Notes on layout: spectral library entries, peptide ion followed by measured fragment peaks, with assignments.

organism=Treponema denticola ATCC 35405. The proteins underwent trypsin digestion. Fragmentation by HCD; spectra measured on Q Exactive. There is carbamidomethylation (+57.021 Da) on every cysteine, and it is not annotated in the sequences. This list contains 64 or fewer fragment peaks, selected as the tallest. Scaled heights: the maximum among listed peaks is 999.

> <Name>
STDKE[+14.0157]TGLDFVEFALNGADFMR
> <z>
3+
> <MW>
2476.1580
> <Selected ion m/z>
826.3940
No.  m/z  rel. int.  label
1  120.081  999  imm F
2  129.102  159
3  136.076  78
4  157.134  39
5  158.093  41  y1-NH3
6  175.119  232  y1
7  189.087  48  b2
8  191.118  58  internal FA-CO
9  201.123  39  internal LD-CO
10  217.080  35  internal TD
11  219.113  74  internal FA
12  219.149  60  internal FV-CO
13  226.118  34
14  229.118  89  internal LD
15  235.108  81  internal DF-CO
16  244.129  40  internal DK
17  247.145  35  internal FV
18  249.124  59  internal EF-CO
19  251.123  31
20  263.103  71  internal DF
21  274.188  56
22  277.118  55  internal EF
23  286.141  39  internal GLD
24  289.133  61  y2-NH3
25  306.161  50  y2
26  346.141  40
27  348.156  31  internal EFA
28  358.138  32  internal NGAD
29  364.150  69
30  376.187  38  internal LDF
31  417.176  33
32  432.209  37  b4
33  436.201  37  y3-NH3
34  453.228  339  y3
35  481.228  52  b9++
36  540.765  41
37  554.761  34  b10++
38  557.257  47  b5-H2O
39  568.255  86  y4
40  575.267  65  b5
41  639.294  59  y5
42  658.337  41
43  676.314  43  b6
44  696.314  283  y6
45  729.350  34
46  733.339  43  b7
47  773.370  47
48  793.328  113  y7-NH3
49  810.357  368  y7
50  821.318  33
51  846.420  60  b8
52  906.413  56  y8-NH3
53  923.441  289  y8
54  943.440  34  b9-H2O
55  961.447  269  b9
56  977.450  45  y9-NH3
57  994.478  205  y9
58  1090.499  37  b10-H2O
59  1108.518  145  b10
60  1124.519  31  y10-NH3
61  1141.547  148  y10
62  1253.569  34  y11-NH3
63  1270.590  120  y11
64  1336.633  50  b12
Conf.: 90%